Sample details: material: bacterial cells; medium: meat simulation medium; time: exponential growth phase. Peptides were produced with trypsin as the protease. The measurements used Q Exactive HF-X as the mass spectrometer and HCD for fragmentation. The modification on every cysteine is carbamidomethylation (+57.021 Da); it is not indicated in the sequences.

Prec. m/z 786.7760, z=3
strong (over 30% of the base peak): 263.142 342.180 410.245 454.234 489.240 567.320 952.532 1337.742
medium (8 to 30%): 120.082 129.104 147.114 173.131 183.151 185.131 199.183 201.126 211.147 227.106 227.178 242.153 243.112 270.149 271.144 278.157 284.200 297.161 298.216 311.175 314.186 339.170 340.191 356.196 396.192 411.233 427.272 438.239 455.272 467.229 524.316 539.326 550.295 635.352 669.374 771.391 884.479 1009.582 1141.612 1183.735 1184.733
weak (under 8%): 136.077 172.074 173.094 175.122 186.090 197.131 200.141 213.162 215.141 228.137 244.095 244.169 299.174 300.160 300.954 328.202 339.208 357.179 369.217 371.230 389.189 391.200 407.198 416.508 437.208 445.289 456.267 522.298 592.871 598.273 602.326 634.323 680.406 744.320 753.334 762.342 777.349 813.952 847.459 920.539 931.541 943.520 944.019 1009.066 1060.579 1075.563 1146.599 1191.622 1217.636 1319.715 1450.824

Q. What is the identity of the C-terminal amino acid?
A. K (lysine).

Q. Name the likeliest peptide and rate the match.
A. VGNALPLENIPVGTVIHNIEMK (0.99)

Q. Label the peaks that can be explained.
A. {"a_2": 129.10, "y_1": 147.11, "internal GNA": 243.11, "b_3": 271.14, "y_2": 278.16, "internal NAL": 299.17, "a_4": 314.19, "internal LEN-H2O": 339.17, "internal PLE": 340.19, "b_4": 342.18, "internal GNAL": 356.20, "internal LEN": 357.18, "internal GTVI": 371.23, "y_3-H2O": 389.19, "y_3": 407.20, "a_5": 427.27, "b_5-NH3": 438.24, "internal PLEN": 454.23, "b_5": 455.27, "internal PLENI": 567.32, "y_5": 634.32, "y_12(2+)": 669.37, "y_6": 771.39, "y_15(2+)": 847.46, "y_7": 884.48, "y_17-H2O(2+)": 943.52, "y_17-NH3(2+)": 944.02, "y_17(2+)": 952.53, "y_18(2+)": 1009.07, "y_10": 1141.61, "y_12-H2O": 1319.72, "y_12": 1337.74, "y_13": 1450.82}

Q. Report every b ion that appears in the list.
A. b3, b4 and b5.

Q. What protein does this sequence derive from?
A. Large ribosomal subunit protein uL2 (rplB, A0AAW9JSH4, Carnobacterium maltaromaticum), residues 126 to 147.

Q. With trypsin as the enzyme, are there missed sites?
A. No missed sites.